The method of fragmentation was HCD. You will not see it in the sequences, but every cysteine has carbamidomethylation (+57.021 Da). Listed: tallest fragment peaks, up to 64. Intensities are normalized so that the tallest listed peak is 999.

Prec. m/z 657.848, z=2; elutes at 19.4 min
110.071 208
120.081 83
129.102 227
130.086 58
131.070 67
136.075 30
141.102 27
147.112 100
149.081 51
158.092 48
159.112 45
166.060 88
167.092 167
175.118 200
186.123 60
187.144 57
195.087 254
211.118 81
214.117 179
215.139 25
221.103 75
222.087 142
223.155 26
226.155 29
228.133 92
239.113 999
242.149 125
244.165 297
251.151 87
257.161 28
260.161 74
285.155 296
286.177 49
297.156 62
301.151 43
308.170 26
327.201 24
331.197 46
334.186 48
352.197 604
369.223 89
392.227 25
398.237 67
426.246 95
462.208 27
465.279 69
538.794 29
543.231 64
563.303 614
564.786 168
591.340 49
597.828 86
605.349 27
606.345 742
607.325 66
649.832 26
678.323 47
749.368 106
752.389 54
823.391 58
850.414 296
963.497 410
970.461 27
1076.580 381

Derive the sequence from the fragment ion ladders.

Given a precursor m/z of 657.848 and a charge of 2+, the neutral mass equals 1313.681 Da.

y ions, from the C-terminus, starting at water plus a proton (19.018):
y1 175.118: +156.100 = R
y3 369.223: +194.105 = a mass that would fit P + P
y4 426.246: +57.023 = G
y5 563.303: +137.057 = H
y6 678.323: +115.020 = D
y7 749.368: +71.045 = A
y8 850.414: +101.046 = T
y9 963.497: +113.083 = L/I
y10 1076.580: +113.083 = L/I
From the end of the y ladder to the whole peptide (MH+): 238.11 = tentatively H + T, order unknown

b ladder (N-terminus first), start = proton (1.007):
b2 239.113: +238.106 = tentatively H + T, order unknown
b3 352.197: +113.084 = L/I
b4 465.279: +113.082 = L/I
b? 752.389: +287.110 = tentatively T + W, order unknown

Combined: [238.106]LLTADHG[194.105]R. These steps give only the mass of each gap. Mass does not tell L from I, so L stands for either.

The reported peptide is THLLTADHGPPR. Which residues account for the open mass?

The gap of 238.106 is TH, calculated 238.107.
The gap of 194.105 is PP, calculated 194.106.
Whole peptide: calculated 1313.684 Da, measured 1313.681.

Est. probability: 99%
Ions assigned:
  110.07 immonium H
  158.09 y1-NH3
  167.09 int HG-CO
  175.12 y1
  187.14 int LT-CO
  195.09 int HG
  211.12 a2
  215.14 int LT
  221.10 b2-H2O
  223.16 int HL-CO
  239.11 b2
  251.15 int HL
  286.18 int LTA
  334.19 b3-H2O
  352.20 b3
  369.22 y3
  426.25 y4
  465.28 b4
  538.79 y10^2
  563.30 y5
  607.33 y11^2
  678.32 y6
  749.37 y7
  752.39 b7
  850.41 y8
  963.50 y9
  1076.58 y10